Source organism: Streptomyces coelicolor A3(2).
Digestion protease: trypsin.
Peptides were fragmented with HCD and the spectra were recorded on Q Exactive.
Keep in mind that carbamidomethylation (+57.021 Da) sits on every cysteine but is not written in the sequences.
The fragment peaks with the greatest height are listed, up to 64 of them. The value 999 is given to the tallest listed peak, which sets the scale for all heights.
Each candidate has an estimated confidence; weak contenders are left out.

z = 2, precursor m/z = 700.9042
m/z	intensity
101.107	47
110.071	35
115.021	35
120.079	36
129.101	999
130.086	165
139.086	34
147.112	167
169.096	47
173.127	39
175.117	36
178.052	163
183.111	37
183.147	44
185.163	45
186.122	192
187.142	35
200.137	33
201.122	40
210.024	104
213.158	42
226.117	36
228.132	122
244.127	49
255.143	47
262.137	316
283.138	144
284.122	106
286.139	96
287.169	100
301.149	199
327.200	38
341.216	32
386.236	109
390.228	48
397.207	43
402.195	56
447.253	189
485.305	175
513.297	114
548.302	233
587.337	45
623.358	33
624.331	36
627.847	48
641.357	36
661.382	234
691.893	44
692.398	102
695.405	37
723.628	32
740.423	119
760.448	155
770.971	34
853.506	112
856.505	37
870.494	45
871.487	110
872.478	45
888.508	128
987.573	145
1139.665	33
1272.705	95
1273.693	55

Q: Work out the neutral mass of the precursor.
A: 1399.794 Da, obtained as 2 × (m/z − 1.00728).

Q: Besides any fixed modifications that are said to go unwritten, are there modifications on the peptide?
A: Negative.

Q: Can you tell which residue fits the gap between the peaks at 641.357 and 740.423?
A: Gap of 99.066 observed, consistent with residue mass 99.068 for valine (V).

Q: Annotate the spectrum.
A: y1-H2O (129.10); y2 (262.14); y6 (661.38); y5 (548.30); b3 (301.15); b2 (186.12); y4 (447.25); a5 (485.31); y1 (147.11); y1-NH3 (130.09); y7 (760.45); y9 (987.57); b3-H2O (283.14); y8 (888.51); int. VQ (228.13); b7 (740.42); b5 (513.30); b8 (853.51); y8-NH3 (871.49); b3-NH3 (284.12); precursor-NH3++ (692.40); int. TGK (287.17); int. GDL (286.14); y12 (1272.71); int. TGKD (402.20); y2-H2O (244.13); b12++ (627.85); y3 (390.23); b2-NH3 (169.10); a1 (101.11); y8-H2O (870.49); int. LV-CO (185.16); precursor-H2O++ (691.89); b4-NH3 (397.21); int. LV (213.16); int. VQV (327.20); b6-NH3 (624.33); b6 (641.36); b11 (1139.67); int. VQ-CO (200.14); int. LVQ (341.22)

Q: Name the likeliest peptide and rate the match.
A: KGDLVQVITGKDK, 0.99

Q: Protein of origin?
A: Large ribosomal subunit protein uL24 (rplX, Q9L0C9), residues 5 to 17.

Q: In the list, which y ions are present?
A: y1, y2, y3, y4, y5, y6, y7, y8, y9 and y12.

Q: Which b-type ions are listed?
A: b2, b3, b5, b6, b7, b8, b11 and b12.

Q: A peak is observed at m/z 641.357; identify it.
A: Identity of m/z 641.357: b6 - the first 6 residues (KGDLVQ), charge 1+.